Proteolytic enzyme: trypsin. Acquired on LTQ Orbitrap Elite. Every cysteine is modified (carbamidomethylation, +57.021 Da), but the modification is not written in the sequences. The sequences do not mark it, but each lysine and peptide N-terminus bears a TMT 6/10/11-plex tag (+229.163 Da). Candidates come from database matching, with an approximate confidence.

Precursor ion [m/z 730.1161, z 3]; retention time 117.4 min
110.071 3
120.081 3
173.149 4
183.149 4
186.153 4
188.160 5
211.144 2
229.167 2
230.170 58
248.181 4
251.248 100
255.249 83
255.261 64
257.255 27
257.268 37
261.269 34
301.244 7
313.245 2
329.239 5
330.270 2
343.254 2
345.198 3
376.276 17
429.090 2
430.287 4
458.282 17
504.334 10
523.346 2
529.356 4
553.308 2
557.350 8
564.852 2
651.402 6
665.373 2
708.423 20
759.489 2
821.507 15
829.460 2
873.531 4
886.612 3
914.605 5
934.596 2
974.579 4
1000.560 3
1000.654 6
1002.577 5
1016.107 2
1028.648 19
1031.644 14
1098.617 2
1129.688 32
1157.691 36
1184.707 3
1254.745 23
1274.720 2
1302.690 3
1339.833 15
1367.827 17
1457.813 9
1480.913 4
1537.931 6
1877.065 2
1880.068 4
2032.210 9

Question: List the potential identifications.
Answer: VEVKNEPILGFQK [firm, 99%]

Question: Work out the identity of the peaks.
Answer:
120.081,imm F
230.170,whole tag
301.244,a1+
329.239,b1+
376.276,y1+
430.287,a2+
458.282,b2+
504.334,y2+
529.356,a3+
557.350,b3+
651.402,y3+
708.423,y4+
821.507,y5+
886.612,a4+
914.605,b4+
934.596,y6+
1000.654,a5+
1028.648,b5+
1031.644,y7+
1157.691,b6+
1254.745,b7+
1274.720,y9+
1339.833,a8+
1367.827,b8+
1480.913,b9+
1537.931,b10+

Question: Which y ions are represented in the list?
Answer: y1, y2, y3, y4, y5, y6, y7 and y9.

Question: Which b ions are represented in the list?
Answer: b1, b2, b3, b4, b5, b6, b7, b8, b9 and b10.

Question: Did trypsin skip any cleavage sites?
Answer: 1 skipped, after K4.